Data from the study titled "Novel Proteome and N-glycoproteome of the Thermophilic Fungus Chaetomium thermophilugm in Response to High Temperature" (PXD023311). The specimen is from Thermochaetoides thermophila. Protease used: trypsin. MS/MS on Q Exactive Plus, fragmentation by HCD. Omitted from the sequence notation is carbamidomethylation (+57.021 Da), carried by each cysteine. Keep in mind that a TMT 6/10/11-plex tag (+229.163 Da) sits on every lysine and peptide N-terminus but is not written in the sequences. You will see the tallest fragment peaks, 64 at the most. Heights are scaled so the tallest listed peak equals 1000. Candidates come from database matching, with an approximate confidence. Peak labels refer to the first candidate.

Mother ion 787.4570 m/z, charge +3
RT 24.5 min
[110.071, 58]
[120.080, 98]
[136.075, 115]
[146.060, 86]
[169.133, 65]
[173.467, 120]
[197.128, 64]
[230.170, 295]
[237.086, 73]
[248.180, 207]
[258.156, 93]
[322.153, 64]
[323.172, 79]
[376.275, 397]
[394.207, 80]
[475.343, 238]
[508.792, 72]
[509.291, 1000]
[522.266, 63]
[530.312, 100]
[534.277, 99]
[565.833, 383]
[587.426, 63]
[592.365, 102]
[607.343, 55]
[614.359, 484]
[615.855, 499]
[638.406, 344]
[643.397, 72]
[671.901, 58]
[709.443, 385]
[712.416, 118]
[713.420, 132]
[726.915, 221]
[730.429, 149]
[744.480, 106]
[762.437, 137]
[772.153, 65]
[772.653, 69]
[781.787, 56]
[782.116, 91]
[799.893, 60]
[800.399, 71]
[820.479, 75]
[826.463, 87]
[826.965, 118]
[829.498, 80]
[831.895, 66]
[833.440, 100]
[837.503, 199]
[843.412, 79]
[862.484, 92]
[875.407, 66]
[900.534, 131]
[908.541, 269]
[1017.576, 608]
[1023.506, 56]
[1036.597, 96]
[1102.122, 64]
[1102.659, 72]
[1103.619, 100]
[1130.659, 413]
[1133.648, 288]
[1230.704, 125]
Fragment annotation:
136.075 Imm-Y
230.170 tag ion
323.172 internal-PPQ
376.275 y1
394.207 internal-PPQA
475.343 y2
509.291 b4^2
522.266 internal-PPQAQ
565.833 b5^2
587.426 b1
607.343 y9-17^2
614.359 b6^2
615.855 y9^2
638.406 y3
709.443 y4
726.915 b8^2
762.437 b9^2
781.787 precursor-17^3
782.116 precursor-17^3 13C
820.479 y5-17
826.463 b10^2
826.965 b10^2 13C
837.503 y5
908.541 y6
1017.576 b4
1036.597 y7
1102.659 a5
1130.659 b5
1133.648 y8
1230.704 y9
Potential peptides:
1. KWEDLPPQAQAYVK	99%
Elemental formula: C102[13C]12H177N22[15N]3O28; Monoisotopic mass: 2359.3509 Da; Precursor mass error: -0.7 ppm; Matched intensity: 71%; Backbone bonds with an ion: 11 of 13; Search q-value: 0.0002; Protein match: Adenylosuccinate synthetase (CTHT_0026290, G0S6I0); Protein's organism: Chaetomium thermophilum; Observed mass: 2359.349 Da; Stretches of unproven order: W2-D4